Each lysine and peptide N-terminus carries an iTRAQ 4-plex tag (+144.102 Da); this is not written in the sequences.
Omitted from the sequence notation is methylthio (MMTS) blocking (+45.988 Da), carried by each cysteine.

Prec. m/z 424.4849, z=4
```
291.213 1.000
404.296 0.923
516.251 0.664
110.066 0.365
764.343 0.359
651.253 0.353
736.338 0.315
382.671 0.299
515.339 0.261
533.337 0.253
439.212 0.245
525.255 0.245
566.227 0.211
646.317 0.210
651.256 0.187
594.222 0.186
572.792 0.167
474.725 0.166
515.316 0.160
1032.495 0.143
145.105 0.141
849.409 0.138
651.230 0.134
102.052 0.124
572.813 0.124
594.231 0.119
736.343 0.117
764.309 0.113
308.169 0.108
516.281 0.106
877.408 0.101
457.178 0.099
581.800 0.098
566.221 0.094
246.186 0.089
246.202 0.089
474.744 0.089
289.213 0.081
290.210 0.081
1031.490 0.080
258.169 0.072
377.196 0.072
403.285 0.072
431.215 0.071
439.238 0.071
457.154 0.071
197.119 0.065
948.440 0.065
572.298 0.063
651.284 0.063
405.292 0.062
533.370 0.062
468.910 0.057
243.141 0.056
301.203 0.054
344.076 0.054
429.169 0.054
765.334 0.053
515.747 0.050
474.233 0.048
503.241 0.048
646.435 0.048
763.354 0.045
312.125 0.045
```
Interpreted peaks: 291.213 is y1 | 404.296 is y2 | 533.337 is y3 | 646.435 is y4 | 308.169 is b1 | 457.178 is b2 | 594.231 is b3 | 651.253 is b4 | 764.343 is b5 | 382.671 is b5++ | 877.408 is b6 | 439.212 is b6++ | 948.440 is b7 | 474.725 is b7++ | 525.255 is b8++ | 581.800 is b9++ | 646.317 is b10++ | 515.339 is y3-H2O | 258.169 is y3-H2O++ | 1031.490 is b8-H2O | 516.251 is b8-H2O++ | 572.792 is b9-H2O++ | 429.169 is a2 | 566.227 is a3 | 736.338 is a5
Leading candidate: YCHGLLATLELK, firm, 99%
Mods: only the fixed ones; Calculated monoisotopic mass: 1693.9139 Da; Precursor mass error: -2.0 ppm; Bonds covered: 11 of 11; Measured neutral mass: 1693.910 Da

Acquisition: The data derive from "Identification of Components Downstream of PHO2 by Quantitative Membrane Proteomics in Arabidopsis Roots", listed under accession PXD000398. The sample material stems from Arabidopsis thaliana. Proteolysis: trypsin. Instrument of acquisition: TripleTOF 5600.